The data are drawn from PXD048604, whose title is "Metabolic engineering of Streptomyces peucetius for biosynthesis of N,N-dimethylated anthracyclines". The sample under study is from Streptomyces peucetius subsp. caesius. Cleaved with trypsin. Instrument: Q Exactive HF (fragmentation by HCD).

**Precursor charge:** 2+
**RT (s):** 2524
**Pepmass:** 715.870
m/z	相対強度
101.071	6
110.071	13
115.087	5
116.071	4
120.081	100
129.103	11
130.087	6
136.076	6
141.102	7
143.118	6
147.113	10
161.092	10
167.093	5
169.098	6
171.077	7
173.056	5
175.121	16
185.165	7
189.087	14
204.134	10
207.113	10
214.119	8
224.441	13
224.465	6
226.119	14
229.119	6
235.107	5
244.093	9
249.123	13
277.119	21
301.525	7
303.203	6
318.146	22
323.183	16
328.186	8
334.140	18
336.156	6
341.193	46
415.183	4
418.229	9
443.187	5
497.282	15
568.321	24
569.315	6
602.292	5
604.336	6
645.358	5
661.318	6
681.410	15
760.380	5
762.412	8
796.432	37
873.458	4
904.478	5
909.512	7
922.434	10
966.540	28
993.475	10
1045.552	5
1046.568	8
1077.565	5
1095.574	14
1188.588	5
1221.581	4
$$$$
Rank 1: TSFEGIDIAGVH[Carbamidomethyl]K
Reliability: 0.75
Measured neutral mass: 1429.725 Da
Assigned peaks: 147.113 [y1]; 341.193 [y2]; 497.282 [y4]; 568.321 [y5]; 681.410 [y6]; 796.432 [y7]; 909.512 [y8]; 966.540 [y9]; 1095.574 [y10]; 189.087 [b2]; 336.156 [b3]; 129.103 [y1-H2O]; 130.087 [y1-NH3]; 323.183 [y2-H2O]; 1077.565 [y10-H2O]; 171.077 [b2-H2O]; 318.146 [b3-H2O]; 161.092 [a2]; 207.113 [internal SF-CO]; 229.119 [internal ID]; 235.107 [internal SF]; 249.123 [internal FE-CO]; 277.119 [internal FE]; 334.140 [internal FEG]; 415.183 [internal EGID]; 110.071 [imm H]; 120.081 [imm F]